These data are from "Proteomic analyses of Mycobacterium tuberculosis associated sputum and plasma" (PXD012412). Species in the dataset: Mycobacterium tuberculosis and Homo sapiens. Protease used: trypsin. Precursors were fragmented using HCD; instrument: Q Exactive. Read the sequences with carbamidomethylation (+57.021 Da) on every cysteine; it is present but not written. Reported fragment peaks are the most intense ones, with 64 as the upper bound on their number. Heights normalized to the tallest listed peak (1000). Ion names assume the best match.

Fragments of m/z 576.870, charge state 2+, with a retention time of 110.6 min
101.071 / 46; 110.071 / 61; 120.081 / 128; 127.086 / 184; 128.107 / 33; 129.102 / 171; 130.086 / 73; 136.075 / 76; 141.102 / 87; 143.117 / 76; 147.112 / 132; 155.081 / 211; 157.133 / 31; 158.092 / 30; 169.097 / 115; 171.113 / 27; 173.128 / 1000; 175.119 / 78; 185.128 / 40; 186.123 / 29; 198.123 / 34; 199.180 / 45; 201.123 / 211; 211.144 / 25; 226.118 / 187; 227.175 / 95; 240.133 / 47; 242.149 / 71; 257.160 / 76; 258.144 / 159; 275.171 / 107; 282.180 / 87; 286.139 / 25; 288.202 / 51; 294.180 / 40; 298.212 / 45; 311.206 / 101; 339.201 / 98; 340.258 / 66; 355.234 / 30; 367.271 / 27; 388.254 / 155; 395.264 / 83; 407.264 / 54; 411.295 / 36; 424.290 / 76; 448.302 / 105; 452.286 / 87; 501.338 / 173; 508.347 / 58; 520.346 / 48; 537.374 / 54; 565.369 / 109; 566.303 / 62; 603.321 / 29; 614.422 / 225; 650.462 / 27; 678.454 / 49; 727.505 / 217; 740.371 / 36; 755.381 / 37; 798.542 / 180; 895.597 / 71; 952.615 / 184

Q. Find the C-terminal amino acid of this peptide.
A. Lysine (K).

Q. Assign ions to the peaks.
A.
* 101.071 = Imm-Q
* 127.086 = int. GP-CO
* 129.102 = y1-H2O
* 130.086 = y1-NH3
* 141.102 = int. PA-CO
* 143.117 = int. LG-CO
* 147.112 = y1
* 155.081 = int. GP
* 157.133 = int. AL-CO
* 169.097 = int. PA
* 171.113 = int. LG
* 173.128 = a2
* 185.128 = int. AL
* 199.180 = int. LL-CO
* 201.123 = b2
* 226.118 = int. GPA
* 227.175 = int. LL
* 240.133 = b3-H2O
* 242.149 = int. LQ
* 257.160 = y2-H2O
* 258.144 = b3
* 275.171 = y2
* 282.180 = int. PAL
* 298.212 = int. ALL
* 339.201 = int. LGPA
* 340.258 = int. LLL
* 355.234 = int. LLQ
* 388.254 = y3
* 395.264 = int. PALL
* 411.295 = int. ALLL
* 448.302 = y8 2+
* 501.338 = y4
* 508.347 = int. PALLL
* 614.422 = y5
* 727.505 = y6
* 798.542 = y7
* 895.597 = y8
* 952.615 = y9

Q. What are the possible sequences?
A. SLGPALLLLQK, 0.99

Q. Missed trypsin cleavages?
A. None.

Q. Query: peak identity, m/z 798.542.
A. It is y7 at m/z 798.542: the last 7 residues (ALLLLQK), charge 1+.

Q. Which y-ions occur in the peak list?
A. y1, y2, y3, y4, y5, y6, y7, y8 and y9.

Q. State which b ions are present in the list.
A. b2 and b3.